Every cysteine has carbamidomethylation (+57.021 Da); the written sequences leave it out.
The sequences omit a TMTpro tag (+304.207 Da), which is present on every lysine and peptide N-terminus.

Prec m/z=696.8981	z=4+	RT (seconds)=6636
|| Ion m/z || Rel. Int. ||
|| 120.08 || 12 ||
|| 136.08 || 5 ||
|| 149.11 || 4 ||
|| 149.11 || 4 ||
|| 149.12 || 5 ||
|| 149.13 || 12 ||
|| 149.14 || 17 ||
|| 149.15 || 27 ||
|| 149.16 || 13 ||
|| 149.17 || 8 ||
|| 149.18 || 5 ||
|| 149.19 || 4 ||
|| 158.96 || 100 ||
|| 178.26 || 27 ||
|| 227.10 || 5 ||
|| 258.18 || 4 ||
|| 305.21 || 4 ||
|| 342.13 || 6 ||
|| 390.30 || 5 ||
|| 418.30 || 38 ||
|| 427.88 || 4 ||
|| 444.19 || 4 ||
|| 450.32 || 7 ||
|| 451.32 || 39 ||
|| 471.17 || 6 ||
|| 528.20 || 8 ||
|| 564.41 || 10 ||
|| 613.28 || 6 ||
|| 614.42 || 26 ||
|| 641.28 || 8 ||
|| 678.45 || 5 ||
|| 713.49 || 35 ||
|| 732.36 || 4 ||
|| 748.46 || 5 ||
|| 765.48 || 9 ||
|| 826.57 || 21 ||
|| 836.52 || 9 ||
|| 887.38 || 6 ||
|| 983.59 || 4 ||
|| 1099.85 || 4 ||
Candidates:
- IPVVLPEDEGIYTAFASNIK (0.99)
Taxon: Mus musculus
Order taken from the database: P2-V3, P6-A14
Peak identities:
- 451.32: y1
- 564.41: y2
- 678.45: y3
- 765.48: y4
- 836.52: y5
- 983.59: y6
- 418.30: b1
- 614.42: b3
- 713.49: b4
- 826.57: b5
- 748.46: y4-NH3
- 390.30: a1
- 227.10: PE internal
- 342.13: PED internal
- 471.17: PEDE internal
- 528.20: PEDEG internal
- 641.28: PEDEGI internal
- 120.08: imm(F)
- 136.08: imm(Y)
- 305.21: whole tag

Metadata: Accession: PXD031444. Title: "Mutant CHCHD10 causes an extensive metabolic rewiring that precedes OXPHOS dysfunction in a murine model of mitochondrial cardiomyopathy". The sample material stems from Mus musculus. Cleaved with trypsin. Setup: Orbitrap Fusion Lumos, HCD.